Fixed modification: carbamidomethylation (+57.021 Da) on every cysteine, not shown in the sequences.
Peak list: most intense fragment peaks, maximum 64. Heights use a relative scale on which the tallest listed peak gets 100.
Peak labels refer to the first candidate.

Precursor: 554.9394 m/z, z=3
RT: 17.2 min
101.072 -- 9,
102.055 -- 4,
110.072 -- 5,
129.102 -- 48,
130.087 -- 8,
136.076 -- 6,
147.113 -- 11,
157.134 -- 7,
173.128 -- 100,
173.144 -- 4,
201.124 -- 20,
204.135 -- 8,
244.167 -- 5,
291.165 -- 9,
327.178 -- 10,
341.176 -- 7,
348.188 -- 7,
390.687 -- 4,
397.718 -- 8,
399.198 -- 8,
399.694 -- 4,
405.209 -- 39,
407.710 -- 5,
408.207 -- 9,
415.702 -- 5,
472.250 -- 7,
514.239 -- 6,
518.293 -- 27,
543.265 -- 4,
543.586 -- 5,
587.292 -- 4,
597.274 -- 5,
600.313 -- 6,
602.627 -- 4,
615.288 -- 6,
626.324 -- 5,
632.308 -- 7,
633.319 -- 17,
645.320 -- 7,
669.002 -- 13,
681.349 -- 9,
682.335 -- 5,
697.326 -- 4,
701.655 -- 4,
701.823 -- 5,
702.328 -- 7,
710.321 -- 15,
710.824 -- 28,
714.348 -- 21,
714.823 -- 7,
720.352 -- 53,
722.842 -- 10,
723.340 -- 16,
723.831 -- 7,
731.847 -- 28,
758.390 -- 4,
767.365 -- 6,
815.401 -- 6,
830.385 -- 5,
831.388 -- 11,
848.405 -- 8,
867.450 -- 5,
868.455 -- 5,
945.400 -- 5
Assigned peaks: y1 +K (147.113), y2 +G (204.135), y3 +S (291.165), y4 +G (348.188), y5 +G (405.209), y6 +I (518.293), y7 +D (633.319), y8 +S (720.352), y9 +Q (848.405), y14++ (731.847), b2 +SI (201.124), b4 +DR (472.250), b5 +Q (600.313), b6 +N (714.348), b7 +T (815.401), b7++ (408.207), y1-H2O (129.102), y1-NH3 (130.087), y9-NH3 (831.388), y9-H2O++ (415.702), y14-H2O++ (722.842), y14-NH3++ (723.340), b6-NH3 (697.326), b7-H2O++ (399.198), b7-NH3++ (399.694), a2 (173.128), internal-DRQN (514.239), immonium Q (101.072)
Peptide call: SIDRQNTQSDIGGSGK - 0.99
Modified residues: none | Formula: C65H111N23O28 | Theoretical neutral mass: 1661.7969 Da | Error: -0.3 ppm | Explained intensity: 67% | Cleavages seen: 13 of 15 | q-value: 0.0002 | Measured neutral mass: 1661.796 Da | Residues the ladder does not order: S1-I2, D3-R4

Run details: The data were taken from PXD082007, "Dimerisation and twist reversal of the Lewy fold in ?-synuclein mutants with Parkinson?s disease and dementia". Source species: Homo sapiens. Conditions of this sample: material: brain; extract: sarkosyl-insoluble fraction; method: label-free LC-MS/MS, Q Exactive Plus. The protease here was trypsin. Which fragmentation method? HCD.